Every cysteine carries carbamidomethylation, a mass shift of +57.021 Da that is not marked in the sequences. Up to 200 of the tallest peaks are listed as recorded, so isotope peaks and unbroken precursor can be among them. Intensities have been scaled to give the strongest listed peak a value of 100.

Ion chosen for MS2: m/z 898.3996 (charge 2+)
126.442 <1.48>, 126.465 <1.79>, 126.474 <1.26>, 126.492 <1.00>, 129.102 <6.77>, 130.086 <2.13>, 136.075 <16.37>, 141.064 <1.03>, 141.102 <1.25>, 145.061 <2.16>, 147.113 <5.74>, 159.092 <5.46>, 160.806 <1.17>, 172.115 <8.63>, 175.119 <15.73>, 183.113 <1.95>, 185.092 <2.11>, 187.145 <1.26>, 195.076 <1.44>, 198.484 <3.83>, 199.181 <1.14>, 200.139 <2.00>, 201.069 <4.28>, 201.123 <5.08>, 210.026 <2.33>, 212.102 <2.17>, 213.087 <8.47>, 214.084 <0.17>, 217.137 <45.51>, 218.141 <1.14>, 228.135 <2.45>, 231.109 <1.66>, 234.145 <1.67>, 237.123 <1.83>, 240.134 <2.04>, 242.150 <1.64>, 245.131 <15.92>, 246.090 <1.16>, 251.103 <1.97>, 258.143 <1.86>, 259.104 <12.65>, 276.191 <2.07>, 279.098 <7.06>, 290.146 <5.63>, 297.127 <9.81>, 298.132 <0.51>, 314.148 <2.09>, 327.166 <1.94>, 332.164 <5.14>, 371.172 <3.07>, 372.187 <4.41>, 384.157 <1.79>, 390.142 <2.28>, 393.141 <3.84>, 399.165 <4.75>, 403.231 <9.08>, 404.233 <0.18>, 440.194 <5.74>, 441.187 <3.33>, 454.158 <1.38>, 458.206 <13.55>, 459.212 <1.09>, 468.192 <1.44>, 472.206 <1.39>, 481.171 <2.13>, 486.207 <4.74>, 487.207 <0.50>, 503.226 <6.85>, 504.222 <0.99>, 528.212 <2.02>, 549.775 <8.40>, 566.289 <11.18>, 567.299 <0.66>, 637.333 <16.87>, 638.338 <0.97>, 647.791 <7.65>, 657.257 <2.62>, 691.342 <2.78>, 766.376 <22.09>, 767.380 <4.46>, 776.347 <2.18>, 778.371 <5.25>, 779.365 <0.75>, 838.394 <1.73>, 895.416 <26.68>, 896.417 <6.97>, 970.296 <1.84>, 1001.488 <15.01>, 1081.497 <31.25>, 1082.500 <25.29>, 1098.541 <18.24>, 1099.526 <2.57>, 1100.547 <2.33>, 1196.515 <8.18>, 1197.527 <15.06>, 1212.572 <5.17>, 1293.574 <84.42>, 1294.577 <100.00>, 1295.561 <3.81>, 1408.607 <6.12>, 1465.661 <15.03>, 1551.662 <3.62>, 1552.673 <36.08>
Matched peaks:
imm. Y	136.08
int(SG)	145.06
imm. W	159.09
y1	175.12
int(LS-H2O)	183.11
int(PD-CO)	185.09
int(LS)	201.12
int(NP)	212.10
int(PD)	213.09
a2	217.14
a2 M+1	218.14
int(LSG-H2O)	240.13
b2	245.13
int(LSG)	258.14
int(SGN)	259.10
y2	290.15
b3-H2O	314.15
b3	332.16
b4-H2O	371.17
int(LSGN)	372.19
int(PDW)	399.17
y3	403.23
y3 M+1	404.23
b5-NH3	486.21
b5-NH3 M+1	487.21
b5	503.23
int(PDWE)	528.21
y4	566.29
y5	637.33
y5 M+1	638.34
y6	766.38
y6 M+1	767.38
y13++	776.35
y7	895.42
y7 M+1	896.42
y8	1081.50
y8 M+1	1082.50
y9	1196.52
y10	1293.57
y10 M+1	1294.58
y13	1551.66
Matches:
  MLSGNPDWEEAYLDR (99%)
Formula: C78H114N20O27S | Share of listed intensity explained: 66% | Bond coverage: 12 of 14 | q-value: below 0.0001 | From protein: beta-galactosidase (SMACR_06980, A0A8S8ZLJ7) | Position in protein: 413-427 | Taxon: Sordaria macrospora | Measured neutral mass: 1794.785 Da | Order taken from the database: M1-L2, G4-N5

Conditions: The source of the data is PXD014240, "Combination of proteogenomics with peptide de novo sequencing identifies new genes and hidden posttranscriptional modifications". Sample: Sordaria macrospora. The sample: strain: R19027 (wild type); genotype: wild type; genome: PRJNA391581; material: mycelium; time: 7 days; medium: BMM liquid medium; method: trypsin digestion, pH 8. The sample was digested using trypsin.